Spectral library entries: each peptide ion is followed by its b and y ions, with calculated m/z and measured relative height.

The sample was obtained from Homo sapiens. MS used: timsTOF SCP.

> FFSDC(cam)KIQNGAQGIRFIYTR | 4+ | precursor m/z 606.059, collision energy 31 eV
* 220.119,"4" (y(3)^2+)
* 276.167,"26" (y(2))
* 295.144,"32" (b(2))
* 382.176,"9" (b(3))
* 428.245,"19" (y(6)^2+)
* 439.230,"20" (y(3))
* 484.787,"29" (y(7)^2+)
* 497.203,"20" (b(4))
* 513.298,"11" (y(8)^2+)
* 552.314,"4" (y(4))
* 577.327,"37" (y(9)^2+)
* 612.846,"40" (y(10)^2+)
* 641.357,"27" (y(11)^2+)
* 698.378,"21" (y(12)^2+)
* 699.382,"18" (y(5))
* 762.408,"84" (y(13)^2+)
* 785.329,"15" (b(6))
* 818.950,"100" (y(14)^2+)
* 882.997,"14" (y(15)^2+)

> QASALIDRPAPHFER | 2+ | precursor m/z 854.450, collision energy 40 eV
* 287.135,"28" (b(3))
* 304.162,"100" (y(2))
* 451.230,"27" (y(3))
* 584.340,"34" (b(6))
* 685.342,"66" (y(5))
* 699.367,"49" (b(7))
* 853.432,"26" (y(7))
* 855.468,"70" (b(8))

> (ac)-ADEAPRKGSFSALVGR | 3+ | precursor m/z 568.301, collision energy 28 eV
* 229.082,"70" (b(2))
* 232.140,"27" (y(2))
* 331.209,"38" (y(3))
* 358.124,"59" (b(3))
* 429.162,"36" (b(4))
* 444.293,"58" (y(4))
* 511.293,"50" (y(10)^2+)
* 515.330,"39" (y(5))
* 589.344,"50" (y(11)^2+)
* 602.362,"58" (y(6))
* 630.304,"64" (b(12)^2+)
* 637.870,"56" (y(12)^2+)
* 673.389,"100" (y(13)^2+)
* 682.315,"14" (b(6))
* 737.910,"38" (y(14)^2+)
* 749.430,"29" (y(7))
* 795.423,"34" (y(15)^2+)
* 836.462,"15" (y(8))
* 893.484,"38" (y(9))

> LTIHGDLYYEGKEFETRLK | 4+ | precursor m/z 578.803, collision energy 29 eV
* 233.145,"60" (b(4)^2+)
* 319.169,"41" (b(6)^2+)
* 416.298,"33" (y(3))
* 461.753,"72" (y(7)^2+)
* 465.282,"26" (b(4))
* 517.346,"58" (y(4))
* 525.801,"58" (y(8)^2+)
* 538.774,"42" (b(9)^2+)
* 554.311,"76" (y(9)^2+)
* 618.833,"100" (y(10)^2+)
* 637.330,"93" (b(6))
* 646.388,"24" (y(5))
* 695.854,"28" (b(12)^2+)
* 700.364,"34" (y(11)^2+)
* 750.414,"37" (b(7))
* 760.375,"53" (b(13)^2+)
* 781.896,"41" (y(12)^2+)
* 793.457,"46" (y(6))
* 838.438,"65" (y(13)^2+)
* 913.478,"56" (b(8))
* 922.499,"23" (y(7))
* 924.462,"41" (y(15)^2+)
* 992.992,"40" (y(16)^2+)
* 1049.534,"7" (y(17)^2+)
* 1107.616,"7" (y(9))
* 1236.658,"19" (y(10))

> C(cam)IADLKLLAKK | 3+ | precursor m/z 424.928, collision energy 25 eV
* 274.122,"16" (b(2))
* 275.208,"31" (y(2))
* 345.159,"58" (b(3))
* 350.758,"37" (y(6)^2+)
* 407.300,"47" (y(7)^2+)
* 459.329,"64" (y(4))
* 460.186,"15" (b(4))
* 464.813,"44" (y(8)^2+)
* 500.332,"100" (y(9)^2+)
* 572.413,"30" (y(5))
* 573.270,"18" (b(5))
* 700.508,"23" (y(6))
* 928.619,"17" (y(8))

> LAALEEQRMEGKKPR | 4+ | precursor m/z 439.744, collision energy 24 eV
* 256.166,"78" (b(3))
* 272.172,"72" (y(2))
* 293.195,"75" (y(5)^2+)
* 400.267,"94" (y(3))
* 498.292,"52" (b(5))
* 528.362,"64" (y(4))
* 565.317,"75" (y(9)^2+)
* 585.383,"59" (y(5))
* 586.292,"100" (b(10)^2+)
* 629.838,"81" (y(10)^2+)
* 694.359,"71" (y(11)^2+)
* 714.426,"40" (y(6))
* 742.898,"63" (b(13)^2+)
* 750.901,"53" (y(12)^2+)
* 786.420,"61" (y(13)^2+)

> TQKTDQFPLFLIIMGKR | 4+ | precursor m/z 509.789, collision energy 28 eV
* 358.208,"100" (b(3))
* 360.235,"77" (y(3))
* 415.768,"20" (y(7)^2+)
* 425.209,"89" (b(7)^2+)
* 459.256,"40" (b(4))
* 489.302,"60" (y(8)^2+)
* 491.276,"54" (y(4))
* 545.844,"56" (y(9)^2+)
* 574.283,"72" (b(5))
* 594.370,"76" (y(10)^2+)
* 604.360,"48" (y(5))
* 702.342,"52" (b(6))
* 717.444,"53" (y(6))
* 830.528,"39" (y(7))
* 849.410,"61" (b(7))
* 977.596,"44" (y(8))

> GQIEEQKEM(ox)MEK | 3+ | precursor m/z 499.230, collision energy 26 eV
* 276.155,"38" (y(2))
* 406.188,"87" (y(6)^2+)
* 407.196,"18" (y(3))
* 407.209,"42" (b(7)^2+)
* 534.739,"61" (y(8)^2+)
* 554.231,"40" (y(4))
* 599.260,"59" (y(9)^2+)
* 655.802,"100" (y(10)^2+)
* 811.369,"29" (y(6))
* 939.427,"8" (y(7))
* 1068.470,"24" (y(8))